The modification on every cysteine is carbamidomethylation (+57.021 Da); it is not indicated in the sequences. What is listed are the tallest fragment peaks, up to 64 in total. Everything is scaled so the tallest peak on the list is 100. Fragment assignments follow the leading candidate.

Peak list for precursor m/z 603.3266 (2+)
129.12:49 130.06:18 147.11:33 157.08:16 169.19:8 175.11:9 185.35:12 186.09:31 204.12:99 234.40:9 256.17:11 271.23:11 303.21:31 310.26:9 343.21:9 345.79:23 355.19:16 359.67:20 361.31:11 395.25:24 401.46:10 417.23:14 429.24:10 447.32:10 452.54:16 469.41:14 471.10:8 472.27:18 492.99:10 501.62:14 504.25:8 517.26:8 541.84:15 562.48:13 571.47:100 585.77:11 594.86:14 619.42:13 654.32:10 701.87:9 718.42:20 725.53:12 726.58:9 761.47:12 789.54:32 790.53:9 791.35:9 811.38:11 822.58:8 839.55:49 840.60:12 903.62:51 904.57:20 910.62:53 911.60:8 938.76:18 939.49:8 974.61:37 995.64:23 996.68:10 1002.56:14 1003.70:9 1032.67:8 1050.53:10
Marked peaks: 129.12 a1, 147.11 y1, 186.09 y2-H2O, 204.12 y2, 303.21 y3, 417.23 y4, 472.27 b4, 619.42 b5, 718.42 b6, 761.47 a7, 789.54 b7, 790.53 b7 iso1, 903.62 b8, 904.57 b8 iso1, 1002.56 b9, 1003.70 b9 iso1, 1032.67 y10-NH3
Best candidate: RPAM(ox)FVANVGK
Probability correct: 0.99
Modifications: oxidation on M4
Molecular formula: C53H88N16O14S
Mass error: -0.0 ppm
Intensity explained: 38%
Bond coverage: 7 of 10
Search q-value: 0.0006
Taxon: Fusarium oxysporum
Observed mass: 1204.639 Da
Order not shown by the fragments: R1-M4

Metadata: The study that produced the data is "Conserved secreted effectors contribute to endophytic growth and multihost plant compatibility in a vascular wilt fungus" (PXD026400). The sample analysed here came from Fusarium oxysporum f. sp. lycopersici 4287. Conditions of this sample: strain: 4287; extract: secreted proteins, 3 kDa cutoff concentrate, in-gel trypsin digest. Proteolysis was carried out with trypsin. Mass spectrometer used: LTQ Orbitrap Elite. Expect fragment mass errors of up to 0.5 m/z.